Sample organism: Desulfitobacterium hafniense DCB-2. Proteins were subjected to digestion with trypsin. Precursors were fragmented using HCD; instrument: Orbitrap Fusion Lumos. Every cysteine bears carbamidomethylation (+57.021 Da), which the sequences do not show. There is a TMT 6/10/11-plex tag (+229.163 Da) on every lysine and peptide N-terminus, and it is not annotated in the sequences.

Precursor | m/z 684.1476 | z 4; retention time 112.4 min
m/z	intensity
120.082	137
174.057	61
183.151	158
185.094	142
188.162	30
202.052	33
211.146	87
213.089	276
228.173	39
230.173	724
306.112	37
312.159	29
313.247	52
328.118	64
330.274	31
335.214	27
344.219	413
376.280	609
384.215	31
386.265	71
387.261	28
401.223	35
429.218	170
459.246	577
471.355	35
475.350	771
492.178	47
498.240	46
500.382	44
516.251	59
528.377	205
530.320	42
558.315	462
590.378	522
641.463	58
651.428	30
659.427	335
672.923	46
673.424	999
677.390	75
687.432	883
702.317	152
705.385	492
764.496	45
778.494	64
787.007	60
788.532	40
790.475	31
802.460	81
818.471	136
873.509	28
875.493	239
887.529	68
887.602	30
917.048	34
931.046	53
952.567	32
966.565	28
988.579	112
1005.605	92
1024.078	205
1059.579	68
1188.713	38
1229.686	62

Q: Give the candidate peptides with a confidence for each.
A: NDVFLGLKPLW[Dioxidation]SADPDVK
Est. probability: 0.90

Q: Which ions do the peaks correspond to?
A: b(8)(2+) at 673.424 | y(4) at 687.432 | y(2) at 475.350 | whole tag at 230.173 | y(1) at 376.280 | b(2) at 459.246 | y(3) at 590.378 | b(4) at 705.385 | b(3) at 558.315 | b(1) at 344.219 | int DP at 213.089 | b(6) at 875.493 | int GLK at 528.377 | b(14)(2+) at 1024.078 | int PLW[Dioxidation] at 429.218 | int PL-28 at 183.151 | int PLW[Dioxidation]SAD at 702.317 | int DP-28 at 185.094 | immonium F at 120.082 | b(5) at 818.471 | b(7) at 988.579 | int PL at 211.146 | y(5) at 802.460 | a(4) at 677.390 | b(11)(2+) at 887.529 | int DPD at 328.118 | b(10)(2+) at 778.494 | int PLW[Dioxidation]S at 516.251 | int LGLK at 641.463 | b(12)(2+) at 931.046 | int W[Dioxidation]SAD at 492.178 | a(3) at 530.320 | int W[Dioxidation]S at 306.112 | int LK at 471.355 | a(5) at 790.475 | int PDV at 312.159 | y(11)(2+) at 873.509 | b(13)(2+) at 966.565 | y(4)-18(2+) at 335.214

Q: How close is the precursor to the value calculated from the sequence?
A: Compared with the calculated m/z (684.1412), the error amounts to +9.3 ppm.